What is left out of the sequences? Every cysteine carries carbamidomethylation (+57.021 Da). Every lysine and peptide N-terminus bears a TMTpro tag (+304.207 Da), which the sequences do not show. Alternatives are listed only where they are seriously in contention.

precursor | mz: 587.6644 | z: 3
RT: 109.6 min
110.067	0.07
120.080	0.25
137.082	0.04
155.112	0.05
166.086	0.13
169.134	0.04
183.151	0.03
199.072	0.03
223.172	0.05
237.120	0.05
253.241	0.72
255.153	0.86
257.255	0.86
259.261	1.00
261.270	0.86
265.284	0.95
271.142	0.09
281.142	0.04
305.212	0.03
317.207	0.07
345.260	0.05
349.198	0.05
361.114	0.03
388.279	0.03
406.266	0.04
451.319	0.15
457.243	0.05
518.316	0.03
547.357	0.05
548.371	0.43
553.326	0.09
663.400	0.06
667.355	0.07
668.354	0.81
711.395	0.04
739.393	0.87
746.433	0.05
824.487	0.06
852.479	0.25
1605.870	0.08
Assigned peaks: 451.319: y1 +K, 548.371: y2 +P, 663.400: y3 +D, 406.266: b1 +T, 553.326: b2 +F, 668.354: b3 +D, 739.393: b4 +A, 852.479: b5 +I, 746.433: y4-CH4SO, 711.395: a4, 824.487: a5, 120.080: imm F, 305.212: whole tag
Candidate: TFDAIVM[Oxidation]DPK (99%)
Modified residues: oxidation on M7 | Theoretical neutral mass: 1759.9676 Da | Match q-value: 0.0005

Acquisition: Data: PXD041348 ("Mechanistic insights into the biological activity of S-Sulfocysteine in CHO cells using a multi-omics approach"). Species sampled: Cricetulus griseus. Sample conditions: run type: fraction series; strain: CHO-K1 GS; material: cells; extract: tryptic peptides, high pH reversed-phase fraction; fraction: fraction 3. The proteins had been digested by trypsin. Instrument | timsTOF Pro.